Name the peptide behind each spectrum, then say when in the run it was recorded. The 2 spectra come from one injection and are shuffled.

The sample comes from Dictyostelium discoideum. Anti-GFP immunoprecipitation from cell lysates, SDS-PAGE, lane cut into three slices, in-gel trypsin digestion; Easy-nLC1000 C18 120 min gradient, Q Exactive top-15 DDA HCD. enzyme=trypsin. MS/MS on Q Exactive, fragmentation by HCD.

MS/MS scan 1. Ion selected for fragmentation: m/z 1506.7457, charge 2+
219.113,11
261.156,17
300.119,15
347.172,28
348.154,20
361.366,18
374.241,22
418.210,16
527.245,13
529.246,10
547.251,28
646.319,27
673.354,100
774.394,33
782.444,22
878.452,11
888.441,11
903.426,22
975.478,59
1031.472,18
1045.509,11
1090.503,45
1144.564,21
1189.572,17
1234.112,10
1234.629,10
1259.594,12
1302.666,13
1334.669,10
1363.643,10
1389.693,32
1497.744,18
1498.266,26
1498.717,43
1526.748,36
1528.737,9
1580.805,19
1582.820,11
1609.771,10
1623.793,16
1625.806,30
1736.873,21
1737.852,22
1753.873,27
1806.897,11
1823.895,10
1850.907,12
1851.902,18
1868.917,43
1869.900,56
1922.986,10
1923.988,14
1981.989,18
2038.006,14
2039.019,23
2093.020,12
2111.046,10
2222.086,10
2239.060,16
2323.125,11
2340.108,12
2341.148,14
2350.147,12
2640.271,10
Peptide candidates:
1. AQFAEVQEQLN[Deamidated]QVHSLVDSNTPSDLNK: very high, 98%
Assignments: {"y2": 261.156, "y3": 374.241, "y6": 673.354, "y7": 774.394, "y8": 888.441, "y9": 975.478, "y10": 1090.503, "y11": 1189.572, "y12": 1302.666, "y13": 1389.693, "y14": 1526.748, "y15": 1625.806, "y16": 1753.873, "y17": 1868.917, "y18": 1981.989, "b3": 347.172, "b4": 418.210, "b5": 547.251, "b6": 646.319, "b8": 903.426, "b9": 1031.472, "b10": 1144.564, "b11": 1259.594, "b14": 1623.793, "b16": 1823.895, "b17": 1922.986, "b18": 2038.006, "b20": 2239.060, "b21": 2340.108, "y17-H2O": 1850.907, "y19-NH3": 2093.020, "y20-NH3": 2222.086, "y21-NH3": 2350.147, "b5-H2O": 529.246, "precursor-H2O++": 1497.744, "int. FA": 219.113, "int. PSD": 300.119, "int. FAE": 348.154, "int. PSDLN": 527.245, "y17-H2O iso1": 1851.902, "b17 iso1": 1923.988, "b18 iso1": 2039.019}
Eluted at 52.2 min

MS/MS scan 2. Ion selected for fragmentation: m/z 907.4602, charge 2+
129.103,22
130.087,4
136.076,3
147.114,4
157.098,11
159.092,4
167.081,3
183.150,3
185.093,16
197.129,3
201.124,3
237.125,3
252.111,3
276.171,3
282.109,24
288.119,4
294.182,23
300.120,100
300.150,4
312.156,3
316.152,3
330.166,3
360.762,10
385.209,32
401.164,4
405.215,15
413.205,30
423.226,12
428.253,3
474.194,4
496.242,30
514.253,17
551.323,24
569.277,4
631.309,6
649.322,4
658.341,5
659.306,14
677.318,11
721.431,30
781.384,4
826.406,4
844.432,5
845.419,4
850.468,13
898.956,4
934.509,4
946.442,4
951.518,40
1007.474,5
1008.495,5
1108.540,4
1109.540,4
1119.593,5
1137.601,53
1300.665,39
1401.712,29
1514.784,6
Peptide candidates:
1. PSDLTYWTEGLKEFK: very high, 99%
Assignments: {"y1": 147.114, "y2": 294.182, "y3": 423.226, "y4": 551.323, "y6": 721.431, "y7": 850.468, "y8": 951.518, "y9": 1137.601, "y10": 1300.665, "y11": 1401.712, "y12": 1514.784, "b2": 185.093, "b3": 300.120, "b4": 413.205, "b5": 514.253, "b6": 677.318, "y1-H2O": 129.103, "y1-NH3": 130.087, "y2-H2O": 276.171, "y3-H2O": 405.215, "y9-H2O": 1119.593, "b2-H2O": 167.081, "b3-H2O": 282.109, "b5-H2O": 496.242, "b6-H2O": 659.306, "b8-H2O": 946.442, "a2": 157.098, "a4": 385.209, "a6": 649.322, "int. TEG": 288.119, "int. DLT-H2O": 312.156, "int. SDL": 316.152, "int. DLT": 330.166, "int. EGLK": 428.253, "imm. Y": 136.076, "imm. W": 159.092}
Eluted at 56.4 min